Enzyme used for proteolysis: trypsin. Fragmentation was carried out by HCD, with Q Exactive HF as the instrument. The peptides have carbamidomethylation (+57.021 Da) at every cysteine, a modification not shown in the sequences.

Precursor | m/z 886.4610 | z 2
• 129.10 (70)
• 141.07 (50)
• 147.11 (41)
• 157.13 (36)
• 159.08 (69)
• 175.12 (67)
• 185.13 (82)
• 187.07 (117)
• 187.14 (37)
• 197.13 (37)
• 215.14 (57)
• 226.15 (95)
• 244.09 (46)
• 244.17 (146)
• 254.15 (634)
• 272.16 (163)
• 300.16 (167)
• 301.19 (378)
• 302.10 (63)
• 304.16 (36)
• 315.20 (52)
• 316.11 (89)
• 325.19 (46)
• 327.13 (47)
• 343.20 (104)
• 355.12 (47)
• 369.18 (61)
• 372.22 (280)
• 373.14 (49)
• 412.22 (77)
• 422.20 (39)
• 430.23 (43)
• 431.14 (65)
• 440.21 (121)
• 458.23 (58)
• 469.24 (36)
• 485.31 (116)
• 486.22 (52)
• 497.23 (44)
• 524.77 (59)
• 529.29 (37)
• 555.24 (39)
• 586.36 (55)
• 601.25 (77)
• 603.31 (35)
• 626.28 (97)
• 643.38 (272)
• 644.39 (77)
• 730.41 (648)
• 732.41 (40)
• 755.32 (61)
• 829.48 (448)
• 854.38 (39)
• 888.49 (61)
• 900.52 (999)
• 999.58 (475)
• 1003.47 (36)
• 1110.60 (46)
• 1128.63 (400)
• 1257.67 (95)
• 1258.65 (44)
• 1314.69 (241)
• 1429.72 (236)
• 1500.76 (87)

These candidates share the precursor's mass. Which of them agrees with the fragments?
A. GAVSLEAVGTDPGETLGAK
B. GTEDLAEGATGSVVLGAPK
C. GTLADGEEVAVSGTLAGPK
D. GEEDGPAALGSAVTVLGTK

GTLADGEEVAVSGTLAGPK, labeled C.

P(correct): 0.99
Assigned peaks:
y1: 147.11
y2: 244.17
y3: 301.19
y4: 372.22
y5: 485.31
y7: 643.38
y8: 730.41
y9: 829.48
y10: 900.52
y11: 999.58
y12: 1128.63
y13: 1257.67
y14: 1314.69
y15: 1429.72
y16: 1500.76
b2: 159.08
b3: 272.16
b4: 343.20
b5: 458.23
y1-H2O: 129.10
y2-H2O: 226.15
b2-H2O: 141.07
b3-H2O: 254.15
b4-H2O: 325.19
b5-H2O: 440.21
b6-H2O: 497.23
b7-H2O: 626.28
b8-H2O: 755.32
b9-H2O: 854.38
a4: 315.20
int. LA-CO: 157.13
int. LA: 185.13
int. AD: 187.07
int. TL-CO: 187.14
int. TL-H2O: 197.13
int. TL: 215.14
int. ADG: 244.09
int. LAD: 300.16
int. DGE: 302.10
int. GEE: 316.11
int. ADGE: 373.14
int. DGEE: 431.14